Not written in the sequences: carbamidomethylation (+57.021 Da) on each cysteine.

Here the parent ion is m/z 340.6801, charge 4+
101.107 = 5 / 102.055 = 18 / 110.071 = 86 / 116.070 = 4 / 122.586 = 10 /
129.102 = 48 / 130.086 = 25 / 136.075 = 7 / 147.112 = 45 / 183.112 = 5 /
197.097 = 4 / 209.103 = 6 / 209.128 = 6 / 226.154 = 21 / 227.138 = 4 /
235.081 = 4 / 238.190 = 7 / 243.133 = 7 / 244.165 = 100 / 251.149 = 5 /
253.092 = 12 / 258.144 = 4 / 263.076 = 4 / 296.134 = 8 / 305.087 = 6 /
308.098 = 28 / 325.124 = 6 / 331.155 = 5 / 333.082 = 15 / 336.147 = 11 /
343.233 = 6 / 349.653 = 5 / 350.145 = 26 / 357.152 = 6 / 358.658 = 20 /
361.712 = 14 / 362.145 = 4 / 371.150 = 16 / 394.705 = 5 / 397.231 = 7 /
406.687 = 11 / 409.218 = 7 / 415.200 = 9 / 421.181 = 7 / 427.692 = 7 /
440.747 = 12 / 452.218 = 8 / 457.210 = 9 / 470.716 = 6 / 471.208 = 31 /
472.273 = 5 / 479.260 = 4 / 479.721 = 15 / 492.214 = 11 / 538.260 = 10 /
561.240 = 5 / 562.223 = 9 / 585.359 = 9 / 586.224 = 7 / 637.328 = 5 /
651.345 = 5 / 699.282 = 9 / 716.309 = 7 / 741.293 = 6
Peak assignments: 147.112 [y1], 244.165 [y2], 122.586 [y2++], 343.233 [y3], 472.273 [y4], 585.359 [y5], 361.712 [y6++], 397.231 [y7++], 440.747 [y8++], 129.102 [y1-H2O], 130.086 [y1-NH3], 226.154 [y2-H2O], 227.138 [y2-NH3], 296.134 [internal SAH], 409.218 [internal HISA], 479.260 [internal HLEV], 101.107 [imm K], 102.055 [imm E], 110.071 [imm H]
Peptide: NDHISAHLEVPK (99%)
Modified residues: none
Molecular formula: C59H94N18O19
Error: -2.2 ppm
Bonds covered: 8 of 11
From protein: Titin (Ttn, A2ASS6)
Protein's organism: Mus musculus

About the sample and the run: Sample source (organism): Mus musculus. Conditions of this sample: genotype: wild type; treatment: anti-MCCA antibody pull-down. The proteins underwent trypsin digestion. Instrument: Q Exactive (fragmentation by HCD).